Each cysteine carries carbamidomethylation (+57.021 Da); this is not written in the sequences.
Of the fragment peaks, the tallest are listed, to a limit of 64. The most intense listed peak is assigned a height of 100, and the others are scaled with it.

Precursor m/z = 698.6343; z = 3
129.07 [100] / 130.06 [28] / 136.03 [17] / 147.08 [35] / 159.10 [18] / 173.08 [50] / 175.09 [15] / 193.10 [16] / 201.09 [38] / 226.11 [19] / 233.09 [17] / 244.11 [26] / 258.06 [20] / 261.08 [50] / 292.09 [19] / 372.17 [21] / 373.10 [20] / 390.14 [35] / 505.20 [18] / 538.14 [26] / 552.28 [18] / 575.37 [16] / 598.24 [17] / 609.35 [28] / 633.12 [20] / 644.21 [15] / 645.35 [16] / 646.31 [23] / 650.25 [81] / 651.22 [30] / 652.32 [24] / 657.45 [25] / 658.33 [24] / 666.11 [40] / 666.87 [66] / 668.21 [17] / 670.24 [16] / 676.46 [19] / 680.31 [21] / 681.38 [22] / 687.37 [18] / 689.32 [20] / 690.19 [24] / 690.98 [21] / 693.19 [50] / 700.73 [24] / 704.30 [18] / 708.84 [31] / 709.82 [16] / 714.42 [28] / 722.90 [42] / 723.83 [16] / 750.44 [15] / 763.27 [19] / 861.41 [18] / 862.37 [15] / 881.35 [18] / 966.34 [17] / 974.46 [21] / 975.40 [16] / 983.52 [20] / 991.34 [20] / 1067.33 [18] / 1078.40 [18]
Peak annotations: {"y1-18": 129.07, "y5": 650.25, "y2": 261.08, "b11^2": 722.90, "b10^2": 666.11, "y1": 147.08, "y3": 390.14, "y5 13C": 651.22, "b9^2": 609.35, "y2-17": 244.11, "y3-18": 372.17, "y15^2": 983.52, "y8": 991.34, "b2": 258.06, "y6": 763.27, "b8^2": 552.28, "a4": 505.20, "immonium W": 159.10, "y13^2": 861.41, "b7": 966.34, "immonium Y": 136.03}
Assignment: KEDCSCWHNNIPYENK (0.99)
Mods: only the fixed ones
Chemical formula: C88H128N26O30S2
Error: +3.8 ppm
Cleavages seen: 11 of 15
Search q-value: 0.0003
Protein match: Uncharacterized protein (A0A913YQI2)
Location: 867-882
Organism: Exaiptasia diaphana
Order taken from the database: C4-W7, P12-Y13

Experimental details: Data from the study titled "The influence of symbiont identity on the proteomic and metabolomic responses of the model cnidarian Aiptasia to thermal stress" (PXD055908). The material is from Exaiptasia diaphana. The sample: material: host tissue fraction (symbionts removed). Enzyme used for proteolysis: trypsin. Acquisition: HCD on Orbitrap Fusion Lumos. Fragment m/z values are accurate only to about 0.5.